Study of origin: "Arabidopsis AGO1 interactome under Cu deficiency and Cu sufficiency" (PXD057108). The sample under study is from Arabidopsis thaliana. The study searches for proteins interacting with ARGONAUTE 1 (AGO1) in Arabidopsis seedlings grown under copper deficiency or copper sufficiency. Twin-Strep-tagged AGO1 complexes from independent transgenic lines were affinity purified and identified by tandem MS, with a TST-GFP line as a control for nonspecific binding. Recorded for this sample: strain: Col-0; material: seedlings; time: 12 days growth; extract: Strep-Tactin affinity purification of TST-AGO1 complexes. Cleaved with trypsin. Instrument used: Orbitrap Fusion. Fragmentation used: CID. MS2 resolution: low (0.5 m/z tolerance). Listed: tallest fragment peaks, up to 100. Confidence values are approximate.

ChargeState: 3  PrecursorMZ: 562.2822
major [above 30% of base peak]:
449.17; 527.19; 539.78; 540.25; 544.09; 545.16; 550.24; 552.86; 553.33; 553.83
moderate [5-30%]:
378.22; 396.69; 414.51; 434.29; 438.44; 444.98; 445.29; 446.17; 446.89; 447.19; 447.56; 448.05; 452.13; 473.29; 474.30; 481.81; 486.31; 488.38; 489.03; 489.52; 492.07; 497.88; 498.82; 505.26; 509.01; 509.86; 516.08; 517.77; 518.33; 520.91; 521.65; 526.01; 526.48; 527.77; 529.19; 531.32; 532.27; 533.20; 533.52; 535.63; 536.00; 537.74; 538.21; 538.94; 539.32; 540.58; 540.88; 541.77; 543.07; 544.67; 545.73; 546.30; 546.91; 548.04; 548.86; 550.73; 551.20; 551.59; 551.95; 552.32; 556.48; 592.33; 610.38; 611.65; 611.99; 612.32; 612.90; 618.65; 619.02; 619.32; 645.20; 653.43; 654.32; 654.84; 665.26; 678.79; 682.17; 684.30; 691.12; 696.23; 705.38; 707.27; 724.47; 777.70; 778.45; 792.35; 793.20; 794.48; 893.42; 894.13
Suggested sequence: EDAFFLAVTELAC(cam)AK (confidence 99%)
Molecular formula: C76H117N17O24S
Calculated mass: 1683.8178 Da
Precursor error: +4.1 ppm
Bond coverage: 8 of 14
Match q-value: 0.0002
Neutral mass: 1683.825 Da
Order taken from the database: E1-F4, E10-L11, C13-K15
Fragment annotation:
449.17,y4
553.33,b10-H2O++
378.22,y3
654.32,b12++
538.21,y10++
396.69,y7++
611.99,y11++
481.81,y9++
792.35,y7
497.88,b9++
794.48,b7
893.42,b8